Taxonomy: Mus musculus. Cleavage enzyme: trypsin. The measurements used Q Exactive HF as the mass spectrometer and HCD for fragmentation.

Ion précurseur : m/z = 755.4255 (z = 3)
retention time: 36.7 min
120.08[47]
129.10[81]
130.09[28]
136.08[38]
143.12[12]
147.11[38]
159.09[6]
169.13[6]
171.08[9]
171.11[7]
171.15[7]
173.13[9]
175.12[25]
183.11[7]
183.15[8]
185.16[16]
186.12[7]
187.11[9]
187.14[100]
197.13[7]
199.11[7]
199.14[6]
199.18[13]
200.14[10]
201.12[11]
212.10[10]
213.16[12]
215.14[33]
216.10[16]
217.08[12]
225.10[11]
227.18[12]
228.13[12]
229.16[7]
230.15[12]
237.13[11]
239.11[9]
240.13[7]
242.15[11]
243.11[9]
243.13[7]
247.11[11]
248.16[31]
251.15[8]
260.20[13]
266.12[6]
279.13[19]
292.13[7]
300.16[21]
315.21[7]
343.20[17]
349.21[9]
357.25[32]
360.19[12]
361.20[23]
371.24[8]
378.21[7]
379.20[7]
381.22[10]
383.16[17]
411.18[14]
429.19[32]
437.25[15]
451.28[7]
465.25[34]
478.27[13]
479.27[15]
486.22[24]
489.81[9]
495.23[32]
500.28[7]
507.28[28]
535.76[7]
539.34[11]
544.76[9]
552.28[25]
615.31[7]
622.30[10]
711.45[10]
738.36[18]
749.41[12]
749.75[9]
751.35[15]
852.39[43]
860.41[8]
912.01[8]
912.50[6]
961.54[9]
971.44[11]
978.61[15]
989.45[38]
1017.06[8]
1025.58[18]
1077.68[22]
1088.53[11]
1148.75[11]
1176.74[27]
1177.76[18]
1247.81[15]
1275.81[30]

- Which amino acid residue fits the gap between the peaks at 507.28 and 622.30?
  The peaks are 115.02 apart, matching aspartate (D) with residue mass 115.03.

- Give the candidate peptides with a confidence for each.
  TLQVLRPGLVVVHTEDGTTTK
Match confidence: 99%

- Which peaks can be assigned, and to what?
  147.11 y1, 248.16 y2, 349.21 y3, 507.28 y5, 622.30 y6, 751.35 y7, 852.39 y8, 989.45 y9, 495.23 y9²⁺, 544.76 y10²⁺, 961.54 y18²⁺, 215.14 b2, 343.20 b3, 711.45 b6, 978.61 b9, 489.81 b9²⁺, 1077.68 b10, 539.34 b10²⁺, 1176.74 b11, 1275.81 b12, 129.10 y1-H2O, 130.09 y1-NH3, 230.15 y2-H2O, 971.44 y9-H2O, 486.22 y9-H2O²⁺, 535.76 y10-H2O²⁺, 1017.06 y19-NH3²⁺, 197.13 b2-H2O, 187.14 a2, 1148.75 a11, 1247.81 a12, 749.75 p-NH3³⁺, 143.12 internal GL-CO, 171.11 internal GL, 171.15 internal VV-CO, 185.16 internal VL-CO, 199.14 internal VV, 200.14 internal QV-CO, 213.16 internal VL, 228.13 internal QV, 237.13 internal VH, 239.11 internal HT, 242.15 internal LQ, 437.25 internal VVHT